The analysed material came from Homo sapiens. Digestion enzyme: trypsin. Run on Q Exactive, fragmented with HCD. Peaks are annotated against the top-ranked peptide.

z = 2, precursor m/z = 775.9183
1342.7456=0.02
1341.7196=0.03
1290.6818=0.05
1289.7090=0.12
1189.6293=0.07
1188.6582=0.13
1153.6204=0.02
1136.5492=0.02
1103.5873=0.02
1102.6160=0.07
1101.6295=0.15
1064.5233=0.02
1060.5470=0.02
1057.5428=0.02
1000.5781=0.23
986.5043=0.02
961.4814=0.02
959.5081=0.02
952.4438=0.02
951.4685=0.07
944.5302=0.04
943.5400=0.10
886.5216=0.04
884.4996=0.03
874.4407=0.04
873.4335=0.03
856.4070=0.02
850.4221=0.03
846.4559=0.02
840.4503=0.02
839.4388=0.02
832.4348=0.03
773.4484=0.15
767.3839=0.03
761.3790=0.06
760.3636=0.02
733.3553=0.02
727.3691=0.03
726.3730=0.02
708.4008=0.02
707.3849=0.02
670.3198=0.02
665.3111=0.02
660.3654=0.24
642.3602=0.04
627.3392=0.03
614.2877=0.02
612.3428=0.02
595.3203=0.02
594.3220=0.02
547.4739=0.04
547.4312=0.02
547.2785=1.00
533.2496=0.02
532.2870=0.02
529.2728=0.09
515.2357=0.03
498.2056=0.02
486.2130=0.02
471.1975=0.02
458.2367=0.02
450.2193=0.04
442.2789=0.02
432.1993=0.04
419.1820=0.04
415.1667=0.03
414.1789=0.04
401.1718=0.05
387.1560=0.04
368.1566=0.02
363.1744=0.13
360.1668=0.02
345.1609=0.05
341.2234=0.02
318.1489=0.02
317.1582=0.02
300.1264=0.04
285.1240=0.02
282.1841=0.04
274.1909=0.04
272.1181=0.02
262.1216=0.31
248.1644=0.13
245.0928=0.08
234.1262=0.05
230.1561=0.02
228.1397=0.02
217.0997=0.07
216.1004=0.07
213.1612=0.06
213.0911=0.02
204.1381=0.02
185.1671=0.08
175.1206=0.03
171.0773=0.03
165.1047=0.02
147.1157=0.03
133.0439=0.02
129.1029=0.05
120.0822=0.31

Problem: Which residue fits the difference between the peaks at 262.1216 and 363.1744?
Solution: The two peaks differ by 101.0528; this matches threonine (T), residue mass 101.0477.

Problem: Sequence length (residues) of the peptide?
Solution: Length: 15 residues.

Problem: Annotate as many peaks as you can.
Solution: 147.1157 -> y1+; 248.1644 -> y2+; 450.2193 -> y4+; 547.2785 -> y5+; 660.3654 -> y6+; 773.4484 -> y7+; 886.5216 -> y8+; 1000.5781 -> y10+; 1101.6295 -> y11+; 1188.6582 -> y12+; 1289.7090 -> y13+; 262.1216 -> b2+; 363.1744 -> b3+; 129.1029 -> y1-H2O+; 230.1561 -> y2-H2O+; 529.2728 -> y5-H2O+; 642.3602 -> y6-H2O+; 245.0928 -> b2-NH3+; 345.1609 -> b3-H2O+; 432.1993 -> b4-H2O+; 760.3636 -> b8-H2O+; 874.4407 -> b9-NH3+; 234.1262 -> a2+; 216.1004 -> int. NT; 341.2234 -> int. GGLL; 401.1718 -> int. PSDT; 120.0822 -> Imm-F

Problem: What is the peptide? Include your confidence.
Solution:
#1 FNTSTGGLLLPSDTK (high)

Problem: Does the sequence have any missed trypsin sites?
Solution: Missed cleavages: none.

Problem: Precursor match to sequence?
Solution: The theoretical m/z is 775.9067, which gives an error of +15.0 ppm.

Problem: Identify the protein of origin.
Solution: X-ray repair cross-complementing protein 6 (XRCC6, P12956), residues 303 to 317.

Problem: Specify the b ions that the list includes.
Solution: b2 and b3.